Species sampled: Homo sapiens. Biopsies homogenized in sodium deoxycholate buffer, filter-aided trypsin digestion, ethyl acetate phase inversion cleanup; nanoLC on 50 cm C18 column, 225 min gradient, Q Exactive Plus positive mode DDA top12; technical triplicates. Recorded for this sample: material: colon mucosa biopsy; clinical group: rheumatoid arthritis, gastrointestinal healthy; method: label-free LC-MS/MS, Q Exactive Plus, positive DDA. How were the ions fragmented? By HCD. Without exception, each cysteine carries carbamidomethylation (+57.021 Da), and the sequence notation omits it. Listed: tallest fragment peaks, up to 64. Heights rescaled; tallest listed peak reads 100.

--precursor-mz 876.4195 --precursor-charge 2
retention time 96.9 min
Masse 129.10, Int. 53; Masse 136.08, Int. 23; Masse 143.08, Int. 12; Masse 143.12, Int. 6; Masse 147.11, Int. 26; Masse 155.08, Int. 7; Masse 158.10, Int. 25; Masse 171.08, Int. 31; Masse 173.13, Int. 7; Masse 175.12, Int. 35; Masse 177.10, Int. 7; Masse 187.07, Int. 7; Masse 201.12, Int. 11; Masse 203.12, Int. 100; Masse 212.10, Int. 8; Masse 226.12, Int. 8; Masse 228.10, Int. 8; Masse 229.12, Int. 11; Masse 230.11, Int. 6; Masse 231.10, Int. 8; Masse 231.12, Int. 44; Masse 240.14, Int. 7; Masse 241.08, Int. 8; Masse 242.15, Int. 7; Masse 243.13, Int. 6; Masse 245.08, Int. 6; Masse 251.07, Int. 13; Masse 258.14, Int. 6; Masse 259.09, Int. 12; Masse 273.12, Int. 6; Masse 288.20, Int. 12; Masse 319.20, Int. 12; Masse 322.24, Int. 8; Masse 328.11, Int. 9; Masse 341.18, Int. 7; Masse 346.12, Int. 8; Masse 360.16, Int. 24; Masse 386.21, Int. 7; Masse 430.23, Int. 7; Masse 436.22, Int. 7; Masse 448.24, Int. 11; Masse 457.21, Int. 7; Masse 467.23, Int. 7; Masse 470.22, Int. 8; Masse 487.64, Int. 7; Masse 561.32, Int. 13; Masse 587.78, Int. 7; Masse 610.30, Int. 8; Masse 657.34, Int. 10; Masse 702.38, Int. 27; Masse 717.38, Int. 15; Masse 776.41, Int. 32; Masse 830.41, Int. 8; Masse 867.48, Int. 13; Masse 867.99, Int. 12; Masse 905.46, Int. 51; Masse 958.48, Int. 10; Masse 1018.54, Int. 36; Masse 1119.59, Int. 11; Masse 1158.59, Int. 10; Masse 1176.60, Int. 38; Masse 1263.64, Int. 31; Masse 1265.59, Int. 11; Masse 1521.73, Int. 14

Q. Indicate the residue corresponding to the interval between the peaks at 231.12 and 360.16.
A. Delta = 129.04; match: glutamate (E) (residue mass 129.04).

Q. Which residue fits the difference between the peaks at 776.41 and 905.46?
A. A residue mass of 129.04, that of glutamate (E), matches the observed gap of 129.05.

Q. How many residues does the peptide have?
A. Residues: 16.

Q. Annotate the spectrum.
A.
- y1, 147.11
- y3, 319.20
- y4, 448.24
- y5, 561.32
- y7, 776.41
- y8, 905.46
- y9, 1018.54
- y10, 1119.59
- y11, 1176.60
- y12, 1263.64
- y14, 1521.73
- b2, 231.12
- b3, 360.16
- y1-H2O, 129.10
- y4-H2O, 430.23
- y11-H2O, 1158.59
- a2, 203.12
- internal VE-CO, 201.12
- internal VE, 229.12
- internal EE-CO, 231.10
- internal EE-H2O, 241.08
- internal QL, 242.15
- internal LE, 243.13
- internal EE, 259.09
- internal EES-H2O, 328.11
- internal EES, 346.12

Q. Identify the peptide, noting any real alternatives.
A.
- MVEESGTLESQLEATK | firm

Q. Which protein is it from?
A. Spectrin alpha chain, non-erythrocytic 1 (SPTAN1, Q13813), residues 2234 to 2249.

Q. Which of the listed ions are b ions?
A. b2 and b3.

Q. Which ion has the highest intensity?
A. m/z: 203.12 | Ion: a2 | Description: the first 2 residues (MV), charge 1+, minus CO

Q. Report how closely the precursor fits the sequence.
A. Error -2.9 ppm vs. calculated m/z 876.4220.